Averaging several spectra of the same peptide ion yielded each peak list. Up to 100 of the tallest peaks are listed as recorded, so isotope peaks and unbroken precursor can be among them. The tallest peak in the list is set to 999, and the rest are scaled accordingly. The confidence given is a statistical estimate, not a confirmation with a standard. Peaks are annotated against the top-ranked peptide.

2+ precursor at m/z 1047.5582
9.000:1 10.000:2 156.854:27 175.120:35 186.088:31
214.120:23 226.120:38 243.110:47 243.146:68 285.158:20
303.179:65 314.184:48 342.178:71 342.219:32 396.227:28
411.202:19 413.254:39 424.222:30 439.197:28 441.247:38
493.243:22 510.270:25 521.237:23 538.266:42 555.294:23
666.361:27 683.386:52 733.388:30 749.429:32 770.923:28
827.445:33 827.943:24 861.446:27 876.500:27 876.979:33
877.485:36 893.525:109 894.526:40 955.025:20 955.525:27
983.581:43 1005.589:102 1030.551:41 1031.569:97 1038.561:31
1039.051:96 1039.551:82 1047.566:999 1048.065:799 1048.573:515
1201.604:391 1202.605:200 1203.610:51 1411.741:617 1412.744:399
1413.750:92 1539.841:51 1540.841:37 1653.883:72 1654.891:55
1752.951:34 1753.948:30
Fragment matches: 175.12: y1, 303.18: y2, 733.39: y6, 861.45: y7, 1201.60: y10, 1411.74: y12, 1539.84: y13, 1653.88: y14, 827.45: y14^2, 1752.95: y15, 876.98: y15^2, 955.03: y17^2, 186.09: b2, 243.11: b3, 342.18: b4, 441.25: b5, 555.29: b6, 683.39: b7, 893.53: b9, 424.22: b5-17, 538.27: b6-17, 666.36: b7-17, 876.50: b9-17, 314.18: a4, 413.25: a5, 1038.56: p-18^2, 1039.05: p-17^2, 1047.57: p^2, 214.12: int. VN, 243.15: int. NK, 285.16: int. QGV, 342.22: int. VNK, 827.94: y14^2+i, 877.49: y15^2+i, 894.53: b9+i, 955.53: y17^2+i, 1039.55: p-17^2+i, 1048.07: p^2+i, 1048.57: p^2+2i, 1202.61: y10+i, 1203.61: y10+2i, 1412.74: y12+i, 1413.75: y12+2i, 1540.84: y13+i, 1654.89: y14+i, 1753.95: y15+i
Likeliest peptide: GQGVVNKPIPGWQSTLEQR
How sure: 99%
Modified residues: none; Elemental formula: C92H148N28O28; Monoisotopic mass: 2093.1018 Da; Share of listed intensity explained: 91%

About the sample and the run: Species of origin: Escherichia coli. Fragmentation technique: HCD.